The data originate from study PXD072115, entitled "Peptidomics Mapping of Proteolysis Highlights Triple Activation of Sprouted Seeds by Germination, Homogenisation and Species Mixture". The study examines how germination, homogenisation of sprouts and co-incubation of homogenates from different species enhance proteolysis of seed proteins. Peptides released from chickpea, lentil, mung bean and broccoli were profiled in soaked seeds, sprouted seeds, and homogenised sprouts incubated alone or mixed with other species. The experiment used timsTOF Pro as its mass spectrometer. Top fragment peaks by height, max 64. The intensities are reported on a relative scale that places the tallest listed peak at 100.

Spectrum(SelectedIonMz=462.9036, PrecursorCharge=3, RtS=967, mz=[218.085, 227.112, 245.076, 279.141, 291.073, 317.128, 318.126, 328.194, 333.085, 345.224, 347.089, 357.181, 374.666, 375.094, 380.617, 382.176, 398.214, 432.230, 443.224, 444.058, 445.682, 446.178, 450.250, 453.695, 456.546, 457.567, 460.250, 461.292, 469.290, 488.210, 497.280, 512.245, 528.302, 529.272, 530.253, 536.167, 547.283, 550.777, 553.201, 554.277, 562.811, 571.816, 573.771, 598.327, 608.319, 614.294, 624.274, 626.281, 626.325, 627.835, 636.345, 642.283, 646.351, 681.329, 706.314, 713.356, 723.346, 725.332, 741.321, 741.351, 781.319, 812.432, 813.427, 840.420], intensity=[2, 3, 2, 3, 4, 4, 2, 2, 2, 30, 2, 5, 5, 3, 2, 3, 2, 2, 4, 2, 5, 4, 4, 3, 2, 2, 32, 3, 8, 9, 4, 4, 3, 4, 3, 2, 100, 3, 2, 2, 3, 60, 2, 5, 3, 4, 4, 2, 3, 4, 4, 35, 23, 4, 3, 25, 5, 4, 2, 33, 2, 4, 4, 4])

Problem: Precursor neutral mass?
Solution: Applying (m/z − 1.00728) × 3 yields 1385.689 Da.

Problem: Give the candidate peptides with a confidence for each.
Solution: DESRPGVVSDGLR, probability 0.99

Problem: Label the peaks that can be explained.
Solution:
y5: 547.283
y11++: 571.816
b6: 642.283
b7: 741.351
y4: 460.250
y3: 345.224
a7: 713.356
y6: 646.351
b4: 488.210
b7-H2O: 723.346
b6-H2O: 624.274
y9++: 450.250
b8: 840.420
y5-H2O: 529.272
y4-NH3: 443.224
y5-NH3: 530.253
y11-H2O++: 562.811
y10++: 528.302
b2: 245.076
internal-SRPG: 398.214
y3-NH3: 328.194

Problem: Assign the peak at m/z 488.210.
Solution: m/z 488.210 represents b4, namely the first 4 residues (DESR), charge 1+.

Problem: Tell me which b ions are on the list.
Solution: b2, b4, b6, b7 and b8.